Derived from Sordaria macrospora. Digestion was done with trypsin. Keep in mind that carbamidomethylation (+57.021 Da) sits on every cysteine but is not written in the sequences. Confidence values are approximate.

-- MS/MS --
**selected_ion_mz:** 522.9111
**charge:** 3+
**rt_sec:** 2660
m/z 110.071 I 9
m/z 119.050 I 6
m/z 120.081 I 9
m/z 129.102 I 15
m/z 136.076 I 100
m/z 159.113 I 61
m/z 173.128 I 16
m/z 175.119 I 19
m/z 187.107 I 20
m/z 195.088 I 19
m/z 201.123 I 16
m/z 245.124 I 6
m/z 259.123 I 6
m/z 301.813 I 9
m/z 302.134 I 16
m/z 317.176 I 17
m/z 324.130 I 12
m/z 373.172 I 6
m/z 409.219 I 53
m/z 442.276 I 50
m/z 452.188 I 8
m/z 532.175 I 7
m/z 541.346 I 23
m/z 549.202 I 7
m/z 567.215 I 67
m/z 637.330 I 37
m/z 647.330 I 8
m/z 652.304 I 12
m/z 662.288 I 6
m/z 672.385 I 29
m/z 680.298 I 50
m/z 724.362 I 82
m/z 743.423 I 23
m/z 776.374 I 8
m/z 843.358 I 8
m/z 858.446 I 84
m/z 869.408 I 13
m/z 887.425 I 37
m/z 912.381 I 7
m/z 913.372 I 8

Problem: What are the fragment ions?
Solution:
y1: 175.119
y3: 409.219
y5: 637.330
y6: 724.362
y7: 887.425
b2: 195.088
b3: 324.130
b4: 452.188
b5: 567.215
b6: 680.298
b7: 843.358
y2-17: 245.124
y7-18: 869.408
b5-18: 549.202
b6-18: 662.288
b8-18: 912.381
b8-17: 913.372
a6: 652.304
int SL-28: 173.128
int SL: 201.123
imm H: 110.071
imm F: 120.081
imm Y: 136.076

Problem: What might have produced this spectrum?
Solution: GHEQDIYSLDFSR - 99%

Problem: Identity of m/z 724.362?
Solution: The peak at m/z 724.362 is assigned to y6, which represents the last 6 residues (SLDFSR), charge 1+.

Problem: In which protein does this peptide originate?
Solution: Transcriptional repressor Tup1 N-terminal domain-containing protein (SMACR_07111, A0A8S8ZQ94), residues 387 to 399 (other genes whose proteins hold it: 1).